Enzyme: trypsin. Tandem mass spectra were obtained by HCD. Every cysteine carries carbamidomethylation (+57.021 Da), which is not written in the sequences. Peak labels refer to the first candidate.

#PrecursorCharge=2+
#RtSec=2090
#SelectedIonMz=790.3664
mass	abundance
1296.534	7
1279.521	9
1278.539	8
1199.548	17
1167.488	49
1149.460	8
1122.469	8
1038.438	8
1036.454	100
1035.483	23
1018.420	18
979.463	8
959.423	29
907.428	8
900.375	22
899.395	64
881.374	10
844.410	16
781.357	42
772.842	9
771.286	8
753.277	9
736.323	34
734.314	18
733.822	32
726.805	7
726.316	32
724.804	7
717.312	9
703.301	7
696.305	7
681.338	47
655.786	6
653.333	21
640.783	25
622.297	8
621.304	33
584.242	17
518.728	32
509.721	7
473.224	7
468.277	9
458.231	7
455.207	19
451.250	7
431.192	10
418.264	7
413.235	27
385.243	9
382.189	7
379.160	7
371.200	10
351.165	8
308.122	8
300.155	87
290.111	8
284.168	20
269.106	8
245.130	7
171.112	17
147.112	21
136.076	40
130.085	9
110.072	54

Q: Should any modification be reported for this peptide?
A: Yes, it bears deamidation on Q3.

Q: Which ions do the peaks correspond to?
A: 110.072 [imm H], 130.085 [y_1-NH3], 136.076 [imm Y], 147.112 [y_1], 171.112 [b_2], 245.130 [int. LM], 269.106 [int. MH], 284.168 [y_2], 300.155 [b_3], 371.200 [y_3], 382.189 [int. LMH], 385.243 [a_4], 413.235 [b_4], 431.192 [int. GQ(+0.98)LM], 458.231 [y_4], 509.721 [y_8-H2O++], 518.728 [y_8++], 584.242 [y_9++], 621.304 [y_5], 640.783 [y_10++], 681.338 [b_6], 696.305 [y_11-H2O++], 717.312 [b_12++], 724.804 [y_12-H2O++], 733.822 [y_12++], 736.323 [y_6], 781.357 [precursor-H2O++], 844.410 [b_7], 881.374 [y_7-H2O], 899.395 [y_7], 959.423 [b_8], 1018.420 [y_8-H2O], 1036.454 [y_8], 1149.460 [y_9-H2O], 1167.488 [y_9], 1278.539 [b_11-H2O], 1279.521 [b_11-NH3], 1296.534 [b_11]

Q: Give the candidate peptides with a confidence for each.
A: IGQ(+0.98)LMHYDYSSHK (confident)

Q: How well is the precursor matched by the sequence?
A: A theoretical m/z of 790.3641 puts the error at +2.9 ppm.